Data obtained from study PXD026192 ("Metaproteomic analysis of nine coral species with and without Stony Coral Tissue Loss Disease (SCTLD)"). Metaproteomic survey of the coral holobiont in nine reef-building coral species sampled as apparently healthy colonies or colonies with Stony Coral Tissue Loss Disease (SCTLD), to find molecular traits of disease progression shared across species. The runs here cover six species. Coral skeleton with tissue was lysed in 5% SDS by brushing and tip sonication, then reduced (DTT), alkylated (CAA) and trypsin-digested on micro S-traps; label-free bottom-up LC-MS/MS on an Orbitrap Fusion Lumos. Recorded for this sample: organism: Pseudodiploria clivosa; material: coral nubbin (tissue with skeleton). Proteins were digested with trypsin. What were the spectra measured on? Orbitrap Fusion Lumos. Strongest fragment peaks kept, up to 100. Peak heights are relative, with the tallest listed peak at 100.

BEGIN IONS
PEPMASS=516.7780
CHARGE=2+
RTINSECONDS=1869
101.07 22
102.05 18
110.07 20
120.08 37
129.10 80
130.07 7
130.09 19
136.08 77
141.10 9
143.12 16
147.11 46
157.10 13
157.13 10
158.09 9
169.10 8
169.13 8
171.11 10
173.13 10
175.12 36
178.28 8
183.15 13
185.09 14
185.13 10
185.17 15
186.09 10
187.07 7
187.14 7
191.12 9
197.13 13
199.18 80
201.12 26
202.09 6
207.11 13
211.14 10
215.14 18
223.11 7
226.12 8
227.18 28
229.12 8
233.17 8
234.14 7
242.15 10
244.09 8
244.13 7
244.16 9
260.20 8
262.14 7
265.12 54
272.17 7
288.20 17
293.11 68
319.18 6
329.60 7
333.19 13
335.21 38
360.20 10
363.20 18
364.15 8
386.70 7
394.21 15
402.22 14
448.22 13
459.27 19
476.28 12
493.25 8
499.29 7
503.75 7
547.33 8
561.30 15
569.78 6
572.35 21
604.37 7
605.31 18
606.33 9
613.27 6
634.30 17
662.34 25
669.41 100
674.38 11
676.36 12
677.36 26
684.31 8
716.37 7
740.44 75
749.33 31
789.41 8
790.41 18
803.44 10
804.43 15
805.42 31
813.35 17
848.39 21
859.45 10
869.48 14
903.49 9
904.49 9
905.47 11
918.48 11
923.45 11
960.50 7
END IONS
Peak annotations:
* 102.05 = imm. E
* 136.08 = imm. Y
* 158.09 = y1-NH3
* 175.12 = y1
* 265.12 = a2
* 293.11 = b2
* 335.21 = y6²⁺
* 360.20 = y3
* 364.15 = b3
* 459.27 = y4
* 572.35 = y5
* 669.41 = y6
* 740.44 = y7
* 869.48 = y8
Proposed peptides:
1. YEAPLVNAR (99%)
PTMs: none | Chemical formula: C46H73N13O14 | Theoretical neutral mass: 1031.5400 Da | Backbone bonds with an ion: 7 of 8